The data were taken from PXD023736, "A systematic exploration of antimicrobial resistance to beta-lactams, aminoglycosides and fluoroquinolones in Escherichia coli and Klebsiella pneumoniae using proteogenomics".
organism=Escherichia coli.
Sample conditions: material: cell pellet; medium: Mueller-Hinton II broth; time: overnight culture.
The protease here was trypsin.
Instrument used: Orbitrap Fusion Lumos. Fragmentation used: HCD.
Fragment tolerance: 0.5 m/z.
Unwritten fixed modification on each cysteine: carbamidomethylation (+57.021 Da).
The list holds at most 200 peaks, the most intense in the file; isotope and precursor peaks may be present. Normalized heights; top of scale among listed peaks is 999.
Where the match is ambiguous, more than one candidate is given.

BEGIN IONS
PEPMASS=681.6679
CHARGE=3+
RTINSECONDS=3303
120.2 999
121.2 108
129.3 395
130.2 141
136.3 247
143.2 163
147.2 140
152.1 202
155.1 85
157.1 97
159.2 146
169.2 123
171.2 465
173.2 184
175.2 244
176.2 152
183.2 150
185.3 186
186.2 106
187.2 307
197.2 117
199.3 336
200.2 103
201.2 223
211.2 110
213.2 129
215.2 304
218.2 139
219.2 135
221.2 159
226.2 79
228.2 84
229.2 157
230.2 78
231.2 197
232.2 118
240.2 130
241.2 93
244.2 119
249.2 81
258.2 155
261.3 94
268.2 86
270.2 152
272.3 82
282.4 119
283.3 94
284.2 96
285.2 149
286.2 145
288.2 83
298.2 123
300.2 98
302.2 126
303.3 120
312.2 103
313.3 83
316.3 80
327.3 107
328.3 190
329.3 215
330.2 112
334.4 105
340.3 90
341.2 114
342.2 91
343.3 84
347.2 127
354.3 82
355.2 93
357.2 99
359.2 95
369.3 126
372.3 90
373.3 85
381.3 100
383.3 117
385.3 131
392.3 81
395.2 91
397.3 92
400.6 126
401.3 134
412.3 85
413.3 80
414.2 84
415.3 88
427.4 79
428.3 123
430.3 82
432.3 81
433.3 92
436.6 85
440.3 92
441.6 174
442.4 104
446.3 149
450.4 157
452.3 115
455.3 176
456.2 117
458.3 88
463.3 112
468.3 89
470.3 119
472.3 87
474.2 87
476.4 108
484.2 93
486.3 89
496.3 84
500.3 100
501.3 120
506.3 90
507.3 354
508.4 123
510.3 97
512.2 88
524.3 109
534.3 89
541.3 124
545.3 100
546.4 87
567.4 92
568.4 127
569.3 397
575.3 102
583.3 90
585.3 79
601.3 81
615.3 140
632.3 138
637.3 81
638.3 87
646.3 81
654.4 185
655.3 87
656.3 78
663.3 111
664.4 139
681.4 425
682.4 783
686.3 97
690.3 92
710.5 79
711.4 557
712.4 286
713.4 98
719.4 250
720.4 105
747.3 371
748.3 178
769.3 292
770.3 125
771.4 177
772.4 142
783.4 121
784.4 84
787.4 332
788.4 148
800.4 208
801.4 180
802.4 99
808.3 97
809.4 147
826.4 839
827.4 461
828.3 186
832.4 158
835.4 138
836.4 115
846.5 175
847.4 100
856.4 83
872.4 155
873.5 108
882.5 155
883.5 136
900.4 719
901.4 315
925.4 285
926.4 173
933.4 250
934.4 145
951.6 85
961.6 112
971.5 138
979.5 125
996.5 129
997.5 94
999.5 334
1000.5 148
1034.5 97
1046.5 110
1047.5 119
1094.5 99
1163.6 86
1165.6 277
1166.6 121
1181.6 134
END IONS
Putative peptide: EKNNVESVFAVN[+0.9840]GFGFAGR [0.98]
Modified residues: deamidation on N12
Molecular formula: C91H135N25O29
Calculated mass: 2041.9858 Da
Error: -1.9 ppm
Bonds covered: 10 of 18
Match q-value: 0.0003
Protein match: Multidrug efflux pump subunit AcrB (acrB, P31224)
Taxon: Escherichia coli
Precursor neutral mass: 2041.982 Da
Annotation:
immonium F	120.2
y8	826.4
b8	900.4
y7	711.4
y8+i	827.4
y5	507.3
b8+i	901.4
y7+i	712.4
y9	925.4
y6	654.4
y9+i	926.4
b2	258.2
y10	996.5
y5+i	508.4
b7-H2O	783.4
b9	1047.5
y9²⁺	463.3
b9²⁺	524.3
y10+i	997.5
b3	372.3
y6+i	655.3
b5	585.3